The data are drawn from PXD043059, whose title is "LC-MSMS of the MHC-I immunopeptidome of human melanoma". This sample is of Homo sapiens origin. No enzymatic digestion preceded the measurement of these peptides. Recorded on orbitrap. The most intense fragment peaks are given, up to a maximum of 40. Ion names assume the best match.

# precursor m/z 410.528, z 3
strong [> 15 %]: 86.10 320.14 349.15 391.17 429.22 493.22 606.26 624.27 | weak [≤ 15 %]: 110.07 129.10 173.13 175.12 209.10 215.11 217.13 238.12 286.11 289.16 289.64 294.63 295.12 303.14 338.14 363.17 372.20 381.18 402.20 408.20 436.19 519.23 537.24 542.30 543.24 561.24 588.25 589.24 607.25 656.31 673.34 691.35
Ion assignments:
86.10 immonium L/I
110.07 immonium H
175.12 y1
209.10 int. AH
289.16 y2
320.14 b3-H2O
338.14 b3
391.17 b4-H2O
402.20 y7-H2O(2+)
408.20 int. AHAQ
429.22 y4-CH4SO
436.19 y3
493.22 y4
519.23 b5-H2O
537.24 b5
542.30 y5-CH4SO
606.26 b6-H2O
607.25 b6-NH3
624.27 b6
Peptide: EAHAQSIGM(ox)NR (confidence 0.99)
Mods: oxidation on M9
Calculated monoisotopic mass: 1228.5619 Da
Explained intensity: 74%
Bond coverage: 7 of 10
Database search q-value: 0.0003
Species: Homo sapiens
Measured neutral mass: 1228.562 Da
Order taken from the database: E1-H3, A4-Q5